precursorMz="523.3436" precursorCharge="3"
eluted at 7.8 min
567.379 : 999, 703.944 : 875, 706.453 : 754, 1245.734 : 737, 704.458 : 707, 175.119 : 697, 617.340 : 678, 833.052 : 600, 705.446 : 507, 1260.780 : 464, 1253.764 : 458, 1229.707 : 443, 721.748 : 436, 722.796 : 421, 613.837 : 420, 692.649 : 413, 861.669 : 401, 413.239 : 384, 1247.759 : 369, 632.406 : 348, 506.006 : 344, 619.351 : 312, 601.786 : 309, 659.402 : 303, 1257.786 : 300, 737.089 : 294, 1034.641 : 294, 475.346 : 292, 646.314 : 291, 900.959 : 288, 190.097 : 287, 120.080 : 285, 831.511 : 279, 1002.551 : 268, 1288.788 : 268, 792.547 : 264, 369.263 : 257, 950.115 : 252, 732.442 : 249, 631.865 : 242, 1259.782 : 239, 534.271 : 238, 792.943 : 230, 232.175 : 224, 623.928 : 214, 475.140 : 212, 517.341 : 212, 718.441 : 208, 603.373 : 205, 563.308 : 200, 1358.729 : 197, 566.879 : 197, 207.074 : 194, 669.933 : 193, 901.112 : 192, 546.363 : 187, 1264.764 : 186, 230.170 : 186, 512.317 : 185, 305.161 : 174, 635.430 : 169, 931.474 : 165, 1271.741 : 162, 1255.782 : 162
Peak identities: imm F (120.080); y1 (175.119); y2-NH3 (305.161); b1++ (369.263); b3++ (475.346); prec-H2O+++ (517.341); b5++ (567.379); y5 (619.351); b6++ (623.928); y6 (732.442); y7 (831.511)
Assignment: (tmtpro)-K(tmtpro)VIPSLFR
Probability correct: 0.99
Competing matches: nothing close
Modifications: a TMTpro tag on the N-terminus and a TMTpro tag on K1; Theoretical neutral mass: 1567.0107 Da; Precursor error: -1.1 ppm; Intensity explained: 18%; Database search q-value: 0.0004; Source protein: Inactive ubiquitin thioesterase OTULINL (OTULINL, Q9NUU6); Species: Homo sapiens; Measured neutral mass: 1567.009 Da; Order taken from the database: P4-S5

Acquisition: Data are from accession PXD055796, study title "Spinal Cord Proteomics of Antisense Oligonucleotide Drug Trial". Sample species: Homo sapiens. Sample details: run type: fraction series; material: spinal cord tissue; extract: high-pH reversed-phase peptide fraction; fraction: 55. Cleavage enzyme: trypsin. Acquired on Orbitrap Astral with HCD.